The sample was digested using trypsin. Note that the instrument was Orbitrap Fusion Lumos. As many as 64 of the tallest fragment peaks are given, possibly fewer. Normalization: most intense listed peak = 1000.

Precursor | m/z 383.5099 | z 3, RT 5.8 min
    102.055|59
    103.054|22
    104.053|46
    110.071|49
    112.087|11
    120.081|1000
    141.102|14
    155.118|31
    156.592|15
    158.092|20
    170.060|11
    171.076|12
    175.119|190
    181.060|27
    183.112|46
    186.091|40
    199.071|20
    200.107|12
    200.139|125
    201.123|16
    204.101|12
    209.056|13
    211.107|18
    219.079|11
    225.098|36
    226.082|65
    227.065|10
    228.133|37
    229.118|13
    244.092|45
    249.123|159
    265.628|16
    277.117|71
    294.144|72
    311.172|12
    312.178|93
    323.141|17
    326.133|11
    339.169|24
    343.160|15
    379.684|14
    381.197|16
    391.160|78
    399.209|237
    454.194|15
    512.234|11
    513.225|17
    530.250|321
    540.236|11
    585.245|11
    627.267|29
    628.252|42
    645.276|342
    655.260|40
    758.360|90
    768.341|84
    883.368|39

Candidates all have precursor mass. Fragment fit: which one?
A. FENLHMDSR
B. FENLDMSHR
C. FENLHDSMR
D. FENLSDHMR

The peptide is FENLDMSHR (B). The b and y ions that match come to 7 for A, 13 for B, 7 for C and 7 for D.

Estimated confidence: confident
Explained peaks: 102.055 [immonium E] | 104.053 [immonium M] | 110.071 [immonium H] | 112.087 [immonium R-NH3] | 120.081 [immonium F] | 156.592 [y2^2] | 158.092 [y1-NH3] | 175.119 [y1] | 200.107 [y3^2] | 200.139 [internal-NL-CO] | 201.123 [internal-LD-CO] | 219.079 [internal-MS] | 225.098 [internal-SH] | 226.082 [internal-EN-H2O] | 228.133 [internal-NL] | 229.118 [internal-LD] | 244.092 [internal-EN] | 249.123 [a2] | 265.628 [y4^2] | 277.117 [b2] | 312.178 [y2] | 323.141 [y5^2] | 343.160 [internal-NLD] | 379.684 [y6^2] | 381.197 [y3-H2O] | 391.160 [b3] | 399.209 [y3] | 512.234 [y4-H2O] | 513.225 [y4-NH3] | 530.250 [y4] | 627.267 [y5-H2O] | 628.252 [y5-NH3] | 645.276 [y5] | 758.360 [y6]